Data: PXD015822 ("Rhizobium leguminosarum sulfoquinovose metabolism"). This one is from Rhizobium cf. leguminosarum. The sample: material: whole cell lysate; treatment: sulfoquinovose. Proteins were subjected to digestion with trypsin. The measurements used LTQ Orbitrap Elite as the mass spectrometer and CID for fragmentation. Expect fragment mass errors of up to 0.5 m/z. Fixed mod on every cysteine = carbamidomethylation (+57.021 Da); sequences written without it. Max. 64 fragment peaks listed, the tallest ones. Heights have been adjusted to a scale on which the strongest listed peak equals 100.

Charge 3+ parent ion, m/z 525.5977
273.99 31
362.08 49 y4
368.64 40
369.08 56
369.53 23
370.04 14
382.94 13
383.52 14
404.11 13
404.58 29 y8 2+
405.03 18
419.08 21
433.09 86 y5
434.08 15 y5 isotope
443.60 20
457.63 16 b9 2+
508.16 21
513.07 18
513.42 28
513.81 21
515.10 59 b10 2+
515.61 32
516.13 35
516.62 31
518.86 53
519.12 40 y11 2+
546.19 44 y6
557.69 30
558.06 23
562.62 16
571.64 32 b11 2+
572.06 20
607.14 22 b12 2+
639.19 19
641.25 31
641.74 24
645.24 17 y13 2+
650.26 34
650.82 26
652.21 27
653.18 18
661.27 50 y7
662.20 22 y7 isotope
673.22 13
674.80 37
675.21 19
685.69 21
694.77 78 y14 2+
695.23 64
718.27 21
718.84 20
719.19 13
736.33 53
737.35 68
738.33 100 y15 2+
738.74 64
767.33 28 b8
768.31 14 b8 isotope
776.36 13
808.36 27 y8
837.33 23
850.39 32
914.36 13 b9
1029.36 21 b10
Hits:
1. VSVDHGTAFDIAGTGK - 99%
Formula: C68H107N19O24; Monoisotopic mass: 1573.7736 Da; Share of listed intensity explained: 38%; Bond coverage: 9 of 15; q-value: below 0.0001; Precursor neutral mass: 1573.771 Da; Residues the ladder does not order: D4-H5, G6-A8, G13-K16